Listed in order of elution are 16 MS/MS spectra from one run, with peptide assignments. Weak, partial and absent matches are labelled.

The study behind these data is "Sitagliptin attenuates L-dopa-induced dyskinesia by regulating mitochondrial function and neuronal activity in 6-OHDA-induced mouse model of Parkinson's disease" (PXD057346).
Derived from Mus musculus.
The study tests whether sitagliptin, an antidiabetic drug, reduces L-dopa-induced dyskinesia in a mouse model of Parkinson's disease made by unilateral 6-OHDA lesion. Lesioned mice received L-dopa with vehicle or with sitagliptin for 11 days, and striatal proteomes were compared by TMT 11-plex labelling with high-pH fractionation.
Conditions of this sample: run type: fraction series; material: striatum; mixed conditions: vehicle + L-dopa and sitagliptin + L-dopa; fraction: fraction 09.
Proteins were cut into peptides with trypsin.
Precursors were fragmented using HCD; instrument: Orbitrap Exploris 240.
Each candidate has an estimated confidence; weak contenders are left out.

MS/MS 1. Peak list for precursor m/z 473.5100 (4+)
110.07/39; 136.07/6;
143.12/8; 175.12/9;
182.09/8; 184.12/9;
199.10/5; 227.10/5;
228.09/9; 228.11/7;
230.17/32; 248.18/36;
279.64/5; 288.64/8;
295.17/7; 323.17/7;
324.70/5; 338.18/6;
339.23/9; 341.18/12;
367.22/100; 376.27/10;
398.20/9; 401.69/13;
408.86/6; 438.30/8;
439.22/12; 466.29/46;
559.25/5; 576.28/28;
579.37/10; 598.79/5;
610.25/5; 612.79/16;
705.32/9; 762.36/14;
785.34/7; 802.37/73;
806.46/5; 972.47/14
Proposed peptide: [TMT6plex]-HVLS[Dehydrated]GTLGIPEHTYR
Chance of being right: 0.75
Alternatives: [TMT6plex]-HVLSGT[Dehydrated]LGIPEHTYR (confidence 0.10)
The peaks do not settle the modification site.
Observed mass: 1890.011 Da
Fragment annotation under the best match:
110.07 imm H
136.07 imm Y
175.12 y1
184.12 b1 2+
199.10 int(PE-CO)
227.10 int(PE)
228.09 int(S[Dehydrated]GT)
230.17 whole tag
279.64 y4-H2O 2+
288.64 y4 2+
324.70 b4 2+
338.18 y2
339.23 a1
341.18 int(LS[Dehydrated]GT)
367.22 b1
401.69 y6 2+
438.30 a2
439.22 y3
466.29 b2
559.25 y4-NH3
576.28 y4
579.37 b3
705.32 y5
785.34 y6-NH3
802.37 y6
806.46 b6
972.47 y8

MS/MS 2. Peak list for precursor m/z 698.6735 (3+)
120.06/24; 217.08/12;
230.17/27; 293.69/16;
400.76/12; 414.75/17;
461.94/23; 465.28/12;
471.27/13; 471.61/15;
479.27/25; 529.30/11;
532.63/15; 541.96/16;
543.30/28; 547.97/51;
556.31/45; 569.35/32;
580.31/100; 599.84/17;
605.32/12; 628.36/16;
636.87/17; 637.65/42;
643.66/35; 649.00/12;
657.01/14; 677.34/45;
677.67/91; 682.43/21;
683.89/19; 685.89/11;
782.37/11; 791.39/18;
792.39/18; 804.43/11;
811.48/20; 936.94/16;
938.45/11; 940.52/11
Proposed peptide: [TMT6plex]-ISRLEEQLGRM[Oxidation]EN[Deamidated]GDT
Chance of being right: 0.70
Observed mass: 2092.999 Da
Fragment annotation:
120.06 y1
217.08 y2-H2O
230.17 whole tag
293.69 b3 2+
414.75 b5 2+
479.27 b6 2+
543.30 b7 2+
569.35 b3-NH3
599.84 b8 2+
628.36 b9 2+
677.34 precursor-CH4SO 3+
677.67 precursor-CH4SO 3+ isotope
682.43 b4-NH3
811.48 b5-NH3
940.52 b6-NH3

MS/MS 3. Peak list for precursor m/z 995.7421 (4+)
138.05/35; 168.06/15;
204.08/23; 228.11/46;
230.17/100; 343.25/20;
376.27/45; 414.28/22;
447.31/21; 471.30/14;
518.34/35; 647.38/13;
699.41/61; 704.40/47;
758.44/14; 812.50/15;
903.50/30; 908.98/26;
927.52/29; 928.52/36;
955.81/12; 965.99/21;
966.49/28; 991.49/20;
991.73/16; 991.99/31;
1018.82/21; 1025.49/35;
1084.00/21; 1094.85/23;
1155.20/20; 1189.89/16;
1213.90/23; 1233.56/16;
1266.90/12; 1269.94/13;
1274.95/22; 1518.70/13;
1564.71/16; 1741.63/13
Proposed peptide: [TMT6plex]-LAGLDIN[Deamidated]K[TMT6plex]TEGEDDGQRSSTEQSGEAQGEAAK[TMT6plex]
Chance of being right: 0.90
Calculated mass: 3978.9863 Da; Observed mass: 3978.939 Da; Order taken from the database: L4-D5, K8-D14, G15-E25, A26-Q27
Fragment annotation:
230.17 whole tag
343.25 b1
376.27 y1
414.28 b2
447.31 y2
471.30 b3
518.34 y3
647.38 y4
699.41 b5
704.40 y5
812.50 b6
903.50 y7
927.52 b7
965.99 b14 2+
966.49 b14 2+ isotope
991.49 precursor-NH3 4+
991.73 precursor-NH3 4+ isotope
991.99 precursor-NH3 4+ 2nd isotope
1025.49 y18 2+
1518.70 y25-NH3 2+

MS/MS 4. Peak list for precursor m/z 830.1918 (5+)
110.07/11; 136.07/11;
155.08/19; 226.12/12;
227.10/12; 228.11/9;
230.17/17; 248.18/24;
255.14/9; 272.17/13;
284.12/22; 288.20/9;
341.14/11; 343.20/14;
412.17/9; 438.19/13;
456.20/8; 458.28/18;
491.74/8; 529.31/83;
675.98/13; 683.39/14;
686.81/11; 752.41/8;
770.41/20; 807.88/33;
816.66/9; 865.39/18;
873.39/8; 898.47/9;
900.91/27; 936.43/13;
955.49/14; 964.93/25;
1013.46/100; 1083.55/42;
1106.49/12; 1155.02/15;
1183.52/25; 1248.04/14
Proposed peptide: [TMT6plex]-EVAPGSQGQPEGATIEGPGEPGAADLEGREASEEAAEAPR with an M+1 precursor
Chance of being right: 0.99
Calculated mass: 4144.9624 Da; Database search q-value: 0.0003; Observed mass: 4145.923 Da (M+1 peak); Order taken from the database: E1-V2, P4-G5, P10-I15, G19-E20, L26-E27, G28-E37, P39-R40
Fragment annotation:
155.08 int(PG)
226.12 int(QP)
227.10 int(PE)
230.17 whole tag
255.14 y2-NH3
272.17 y2
284.12 int(PEG)
341.14 int(EGPG)
343.20 y3
412.17 int(GQPE)
438.19 int(PGEPG)
456.20 int(PEGAT)
458.28 b2
529.31 b3
675.98 y20 3+
683.39 b5
686.81 y13 2+
752.41 b6-H2O
770.41 b6
807.88 y15 2+
865.39 y16 2+
898.47 b7
900.91 y17 2+
936.43 y18 2+
955.49 b8
964.93 y19 2+
1013.46 y20 2+
1083.55 b9
1106.49 y22 2+
1155.02 y23 2+
1183.52 y24 2+
1248.04 y25 2+

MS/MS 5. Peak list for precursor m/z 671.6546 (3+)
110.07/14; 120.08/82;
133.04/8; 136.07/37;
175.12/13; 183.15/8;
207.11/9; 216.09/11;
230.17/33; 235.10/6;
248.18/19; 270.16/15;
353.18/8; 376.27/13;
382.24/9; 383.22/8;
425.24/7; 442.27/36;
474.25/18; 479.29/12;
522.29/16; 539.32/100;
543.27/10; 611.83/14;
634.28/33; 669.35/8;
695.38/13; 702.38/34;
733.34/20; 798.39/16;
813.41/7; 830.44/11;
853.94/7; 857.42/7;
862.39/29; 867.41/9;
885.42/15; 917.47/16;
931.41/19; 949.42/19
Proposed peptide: [TMT6plex]-PM[Oxidation]C[Carbamidomethyl]VESFSQYPPLGR
Chance of being right: 0.95
Calculated mass: 2011.9699 Da; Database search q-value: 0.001; Observed mass: 2011.942 Da; Order taken from the database: P1-M2, P12-G14
Fragment annotation:
120.08 imm F
133.04 imm C(cam)
136.07 imm Y
175.12 y1
207.11 int(SF-CO)
216.09 int(SQ)
230.17 whole tag
235.10 int(SF)
270.16 y5 2+
425.24 y4-NH3
442.27 y4
474.25 b2
522.29 y5-NH3
539.32 y5
634.28 b3
669.35 b4-CH4SO
702.38 y6
733.34 b4
798.39 b5-CH4SO
813.41 y7-NH3
830.44 y7
862.39 b5
885.42 b6-CH4SO
917.47 y8
931.41 b6-H2O
949.42 b6

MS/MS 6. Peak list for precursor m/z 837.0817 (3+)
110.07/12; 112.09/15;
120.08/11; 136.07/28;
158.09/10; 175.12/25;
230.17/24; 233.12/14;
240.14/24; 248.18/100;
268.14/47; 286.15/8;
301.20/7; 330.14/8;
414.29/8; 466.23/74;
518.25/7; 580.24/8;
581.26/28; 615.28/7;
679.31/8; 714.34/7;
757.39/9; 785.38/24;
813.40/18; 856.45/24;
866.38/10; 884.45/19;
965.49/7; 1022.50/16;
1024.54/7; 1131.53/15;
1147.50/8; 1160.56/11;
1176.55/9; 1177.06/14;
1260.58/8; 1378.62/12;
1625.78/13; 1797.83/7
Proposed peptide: [TMT6plex]-Q[Ammonia-loss]RPYSVAVPAFSQGLDDYGAR
Chance of being right: 0.20
Alternatives: [TMT6plex]-QRPYSVAVPAFSQ[Ammonia-loss]GLDDYGAR (confidence 0.10)
The peaks do not settle the modification site.
Observed mass: 2508.223 Da
Fragment annotation under the best match:
112.09 imm R-NH3
120.08 imm F
136.07 imm Y
158.09 y1-NH3
175.12 y1
230.17 whole tag
286.15 y3-NH3
466.23 y4
518.25 int(PYSVA)
581.26 y5
866.38 y8
1022.50 b17 2+
1378.62 y13-H2O

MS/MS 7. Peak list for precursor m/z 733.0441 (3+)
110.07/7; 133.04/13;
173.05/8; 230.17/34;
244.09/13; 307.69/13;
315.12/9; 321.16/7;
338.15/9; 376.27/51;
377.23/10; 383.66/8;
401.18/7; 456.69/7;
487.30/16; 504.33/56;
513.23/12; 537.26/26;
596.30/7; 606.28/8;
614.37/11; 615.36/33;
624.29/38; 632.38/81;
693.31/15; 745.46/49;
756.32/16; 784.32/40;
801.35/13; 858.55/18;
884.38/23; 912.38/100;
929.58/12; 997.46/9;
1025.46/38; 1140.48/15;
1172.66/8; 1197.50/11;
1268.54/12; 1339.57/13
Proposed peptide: [TMT6plex]-FC[Carbamidomethyl]SC[Carbamidomethyl]QLN[Deamidated]GAALIQQK[TMT6plex]
Chance of being right: 0.99
Calculated mass: 2196.1437 Da; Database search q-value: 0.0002; Observed mass: 2196.110 Da; Order taken from the database: none
Fragment annotation:
133.04 imm C(cam)
173.05 int(N[Deamidated]G)
230.17 whole tag
244.09 int(N[Deamidated]GA)
315.12 int(N[Deamidated]GAA)
376.27 y1
377.23 b1
487.30 y2-NH3
504.33 y2
537.26 b2
596.30 a3
606.28 b3-H2O
614.37 y3-H2O
615.36 y3-NH3
624.29 b3
632.38 y3
745.46 y4
756.32 a4
784.32 b4
858.55 y5
884.38 a5
912.38 b5
929.58 y6
997.46 a6
1025.46 b6
1140.48 b7
1172.66 y9
1197.50 b8
1268.54 b9
1339.57 b10

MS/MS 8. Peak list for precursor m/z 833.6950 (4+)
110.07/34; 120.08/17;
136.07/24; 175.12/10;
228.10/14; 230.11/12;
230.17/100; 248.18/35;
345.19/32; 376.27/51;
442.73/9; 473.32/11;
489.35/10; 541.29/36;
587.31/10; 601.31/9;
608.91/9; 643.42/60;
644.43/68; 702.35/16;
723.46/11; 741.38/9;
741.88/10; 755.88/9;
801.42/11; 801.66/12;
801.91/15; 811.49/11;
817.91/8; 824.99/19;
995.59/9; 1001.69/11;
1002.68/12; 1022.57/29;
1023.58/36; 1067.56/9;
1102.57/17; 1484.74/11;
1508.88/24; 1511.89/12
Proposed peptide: [TMT6plex]-N[Deamidated]AGQTVTIIAQYK[TMT6plex]PEEYSRFEAK[TMT6plex]
Chance of being right: 0.90
Calculated mass: 3330.8068 Da; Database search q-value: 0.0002; Observed mass: 3330.751 Da; Order taken from the database: A2-Q4, T7-I9, A10-K13, P14-A22
Fragment annotation:
120.08 imm F
136.07 imm Y
230.17 whole tag
345.19 b1
376.27 y1
601.31 b4
702.35 b5
801.42 b6
1102.57 y14 2+
1484.74 y10

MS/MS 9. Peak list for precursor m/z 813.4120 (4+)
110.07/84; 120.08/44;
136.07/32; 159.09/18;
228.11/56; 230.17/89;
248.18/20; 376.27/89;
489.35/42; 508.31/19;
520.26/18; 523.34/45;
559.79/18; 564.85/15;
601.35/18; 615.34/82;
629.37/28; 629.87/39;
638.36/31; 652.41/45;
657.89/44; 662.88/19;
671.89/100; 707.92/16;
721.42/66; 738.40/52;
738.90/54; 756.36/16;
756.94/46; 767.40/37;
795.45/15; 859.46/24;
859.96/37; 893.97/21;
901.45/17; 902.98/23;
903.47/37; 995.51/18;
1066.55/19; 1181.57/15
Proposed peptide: [TMT6plex]-AVEEK[TMT6plex]IEW[Dioxidation]LESHQDADIEDFK[TMT6plex]
Chance of being right: 0.90
Calculated mass: 3249.6650 Da; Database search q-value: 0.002; Observed mass: 3249.619 Da; Order taken from the database: A1-K5, L9-E10, H12-Q13, D16-I17
Fragment annotation:
110.07 imm H
120.08 imm F
159.09 imm W
230.17 whole tag
376.27 y1
508.31 b5 2+
523.34 y2
564.85 b6 2+
629.37 b7 2+
629.87 b7 2+ isotope
638.36 y3
738.40 b8 2+
738.90 b8 2+ isotope
767.40 y4
859.46 b10 2+
859.96 b10 2+ isotope
893.97 b11-H2O 2+
902.98 b11 2+
903.47 b11 2+ isotope
995.51 y6
1066.55 y7
1181.57 y8

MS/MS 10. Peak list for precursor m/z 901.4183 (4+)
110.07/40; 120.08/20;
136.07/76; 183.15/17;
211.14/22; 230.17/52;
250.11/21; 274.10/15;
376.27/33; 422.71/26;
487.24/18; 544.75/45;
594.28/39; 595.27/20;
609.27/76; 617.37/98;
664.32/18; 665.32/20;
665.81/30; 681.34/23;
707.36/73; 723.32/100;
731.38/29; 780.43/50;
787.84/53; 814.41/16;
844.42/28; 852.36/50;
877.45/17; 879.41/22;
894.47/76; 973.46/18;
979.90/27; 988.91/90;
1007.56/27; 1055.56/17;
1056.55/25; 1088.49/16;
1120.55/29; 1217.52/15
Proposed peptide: [TMT6plex]-C[Carbamidomethyl]GFIHEDELDEETGDITQNYINYGTT[Dehydrated]K[TMT6plex]
Chance of being right: 0.50
Alternatives: [TMT6plex]-C[Carbamidomethyl]GFIHEDELDEETGDITQNYINYGT[Dehydrated]TK[TMT6plex] (confidence 0.40)
The peaks do not settle the modification site.
Observed mass: 3601.644 Da
Fragment annotation under the best match:
110.07 imm H
120.08 imm F
136.07 imm Y
230.17 whole tag
274.10 int(TGD)
376.27 y1
422.71 b5 2+
487.24 b6 2+
544.75 b7 2+
594.28 b3
609.27 b8 2+
617.37 y4
665.81 b9 2+
707.36 b4
723.32 b10 2+
780.43 y5
787.84 b11 2+
844.42 b5
852.36 b12 2+
877.45 y6-NH3
894.47 y6
973.46 b6
979.90 b15-H2O 2+
988.91 b15 2+
1007.56 y7
1088.49 b7
1217.52 b8

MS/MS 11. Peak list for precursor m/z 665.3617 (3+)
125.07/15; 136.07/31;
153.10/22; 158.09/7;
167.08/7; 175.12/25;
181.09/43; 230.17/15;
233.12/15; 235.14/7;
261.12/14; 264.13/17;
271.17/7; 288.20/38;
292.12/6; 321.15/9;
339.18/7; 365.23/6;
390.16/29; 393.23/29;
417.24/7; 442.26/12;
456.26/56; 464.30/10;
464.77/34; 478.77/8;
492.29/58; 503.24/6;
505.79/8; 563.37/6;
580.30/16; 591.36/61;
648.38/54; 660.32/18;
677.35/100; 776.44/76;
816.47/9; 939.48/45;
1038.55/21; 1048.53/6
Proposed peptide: [TMT6plex]-YVVGQT[Dehydrated]PVYVPYEIR
Chance of being right: 0.90
Calculated mass: 1993.0876 Da; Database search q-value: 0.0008; Observed mass: 1993.063 Da; Order taken from the database: T6-P7, Y9-V10
Fragment annotation:
136.07 imm Y
153.10 int(T[Dehydrated]P-CO)
158.09 y1-NH3
175.12 y1
181.09 int(T[Dehydrated]P)
230.17 whole tag
233.12 int(PY-CO)
261.12 int(PY)
271.17 y2-NH3
288.20 y2
339.18 y5 2+
365.23 a1
390.16 int(PYE)
393.23 b1
417.24 y3
464.30 a2
492.29 b2
503.24 int(PYEI)
563.37 a3
580.30 y4
591.36 b3
648.38 b4
660.32 y5-NH3
677.35 y5
776.44 b5
939.48 y7
1038.55 y8

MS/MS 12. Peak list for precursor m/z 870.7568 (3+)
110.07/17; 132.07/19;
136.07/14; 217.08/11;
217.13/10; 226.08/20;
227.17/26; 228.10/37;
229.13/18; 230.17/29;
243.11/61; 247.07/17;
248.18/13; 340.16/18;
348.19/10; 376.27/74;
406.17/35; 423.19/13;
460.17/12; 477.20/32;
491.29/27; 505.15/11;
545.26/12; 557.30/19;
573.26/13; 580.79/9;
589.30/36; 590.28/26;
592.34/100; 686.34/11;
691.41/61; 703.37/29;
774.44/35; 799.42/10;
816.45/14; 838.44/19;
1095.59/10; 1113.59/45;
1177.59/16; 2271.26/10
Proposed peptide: NQYALLLIMDEEPGGQM[Oxidation]VTDK[TMT6plex]
Chance of being right: 0.99
Calculated mass: 2609.2920 Da; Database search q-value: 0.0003; Observed mass: 2609.249 Da; Order taken from the database: N1-Q2, I8-E12, P13-Q16
Fragment annotation:
136.07 imm Y
217.08 int(TD)
226.08 b2-NH3
227.17 int(LL)
230.17 whole tag
243.11 b2
247.07 int(MD)
340.16 int(PGGQ)
348.19 int(YAL)
376.27 y1
406.17 b3
460.17 b4-NH3
477.20 b4
491.29 y2
505.15 int(MDEE)
557.30 y9-CH4SO 2+
573.26 b5-NH3
580.79 y9-NH3 2+
589.30 y9 2+
590.28 b5
592.34 y3
686.34 b6-NH3
691.41 y4
703.37 b6
774.44 y5-CH4SO
799.42 b7-NH3
816.45 b7
838.44 y5
1113.59 y9-CH4SO
1177.59 y9

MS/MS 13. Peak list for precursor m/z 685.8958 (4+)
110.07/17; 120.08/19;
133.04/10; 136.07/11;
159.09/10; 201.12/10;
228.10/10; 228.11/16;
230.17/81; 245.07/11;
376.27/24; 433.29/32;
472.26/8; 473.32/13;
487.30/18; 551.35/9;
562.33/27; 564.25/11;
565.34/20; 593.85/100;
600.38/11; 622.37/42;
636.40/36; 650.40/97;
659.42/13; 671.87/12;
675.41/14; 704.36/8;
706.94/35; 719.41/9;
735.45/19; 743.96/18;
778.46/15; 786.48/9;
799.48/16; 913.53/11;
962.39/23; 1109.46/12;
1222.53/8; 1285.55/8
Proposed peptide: [TMT6plex]-AK[TMT6plex]TELQGLIGQLDEVSLE[Dehydrated]K[TMT6plex]
Chance of being right: 0.85
Calculated mass: 2739.5991 Da; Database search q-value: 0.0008; Observed mass: 2739.554 Da; Order taken from the database: A1-Q6, L12-D13, V15-S16
Fragment annotation:
201.12 int(SL)
230.17 whole tag
245.07 int(DE)
376.27 y1
487.30 y2
565.34 b6 2+
593.85 b7 2+
600.38 y3
650.40 b8 2+
706.94 b9 2+
735.45 b10 2+
786.48 y5
799.48 b11 2+
913.53 b13 2+

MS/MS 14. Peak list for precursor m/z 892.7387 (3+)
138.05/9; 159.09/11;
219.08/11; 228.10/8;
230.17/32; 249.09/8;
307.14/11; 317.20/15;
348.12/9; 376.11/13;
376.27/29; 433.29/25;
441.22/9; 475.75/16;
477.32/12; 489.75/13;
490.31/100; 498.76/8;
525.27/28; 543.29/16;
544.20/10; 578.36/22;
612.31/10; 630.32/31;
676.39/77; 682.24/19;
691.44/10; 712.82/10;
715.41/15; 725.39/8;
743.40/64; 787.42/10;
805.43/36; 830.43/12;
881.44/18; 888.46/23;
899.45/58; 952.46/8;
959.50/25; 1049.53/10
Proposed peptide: [TMT6plex]-SPESLSS[Phospho]PAMEDLAM[Oxidation]EWGGK[TMT6plex]
Chance of being right: 0.95
Calculated mass: 2675.2266 Da; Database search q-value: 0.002; Observed mass: 2675.194 Da; Order taken from the database: P2-E3, S7-A14
Fragment annotation:
159.09 imm W
219.08 int(AM[Oxidation])
230.17 whole tag
317.20 b1
348.12 int(AM[Oxidation]E)
376.11 int(MED)
376.27 y1
433.29 y2
490.31 y3
543.29 b3
544.20 int(PAMED)
612.31 b4-H2O
630.32 b4
676.39 y4
715.41 a5
725.39 b5-H2O
743.40 b5
787.42 y5-H2O
805.43 y5
830.43 b6
888.46 y6-CH4SO
899.45 b7-H3PO4
952.46 y6
959.50 y7-CH4SO

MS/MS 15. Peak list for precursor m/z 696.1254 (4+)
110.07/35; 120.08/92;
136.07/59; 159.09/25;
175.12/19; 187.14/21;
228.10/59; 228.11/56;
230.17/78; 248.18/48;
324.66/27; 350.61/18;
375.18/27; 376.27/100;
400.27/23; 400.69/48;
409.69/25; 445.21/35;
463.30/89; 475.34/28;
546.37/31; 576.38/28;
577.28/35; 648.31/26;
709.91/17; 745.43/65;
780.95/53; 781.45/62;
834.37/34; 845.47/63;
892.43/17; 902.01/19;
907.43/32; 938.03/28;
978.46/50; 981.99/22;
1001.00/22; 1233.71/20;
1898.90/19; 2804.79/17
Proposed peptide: [TMT6plex]-EM[Oxidation]AATSAAIEAATTRIEEILSK[TMT6plex] with an M+1 precursor
Chance of being right: 0.99
Calculated mass: 2779.5043 Da; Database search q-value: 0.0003; Observed mass: 2780.472 Da (M+1 peak); Order taken from the database: E1-A3, T5-A7, T13-E17, E18-I19
Fragment annotation:
230.17 whole tag
376.27 y1
463.30 y2
576.38 y3
577.28 b3
648.31 b4
709.91 y10 2+
745.43 y11 2+
780.95 y12 2+
781.45 y12 2+ isotope
845.47 y13 2+
902.01 y14 2+
907.43 b7
978.46 b8
981.99 b17 2+

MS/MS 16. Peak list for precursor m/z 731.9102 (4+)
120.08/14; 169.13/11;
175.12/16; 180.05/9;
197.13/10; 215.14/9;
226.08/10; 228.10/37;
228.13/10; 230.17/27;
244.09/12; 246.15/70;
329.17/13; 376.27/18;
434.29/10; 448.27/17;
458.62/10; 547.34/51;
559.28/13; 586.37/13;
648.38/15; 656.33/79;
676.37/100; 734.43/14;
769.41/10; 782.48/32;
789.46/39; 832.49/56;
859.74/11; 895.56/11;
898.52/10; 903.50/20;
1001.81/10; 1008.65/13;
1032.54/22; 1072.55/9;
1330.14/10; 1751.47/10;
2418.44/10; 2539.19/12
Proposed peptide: [TMT6plex]-FAVELNELDPVLK[TMT6plex]DLLPPTDAR with an M+1 precursor
Chance of being right: 0.99
Calculated mass: 2922.6472 Da; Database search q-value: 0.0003; Observed mass: 2923.612 Da (M+1 peak); Order taken from the database: F1-A2, L8-D9, P10-V11, L12-L15, P18-D20
Fragment annotation:
120.08 imm F
169.13 int(PV-CO)
175.12 y1
197.13 int(PV)
226.08 int(NE-H2O)
228.13 int(LN)
230.17 whole tag
244.09 int(NE)
246.15 y2
448.27 b2
547.34 b3
559.28 y5
586.37 int(LK[TMT6plex]D)
648.38 a4
656.33 y6
676.37 b4
734.43 y11 2+
769.41 y7
782.48 int(PVLK[TMT6plex]D)
789.46 b5
832.49 y13 2+
895.56 int(PVLK[TMT6plex]DL)
903.50 b6
1032.54 b7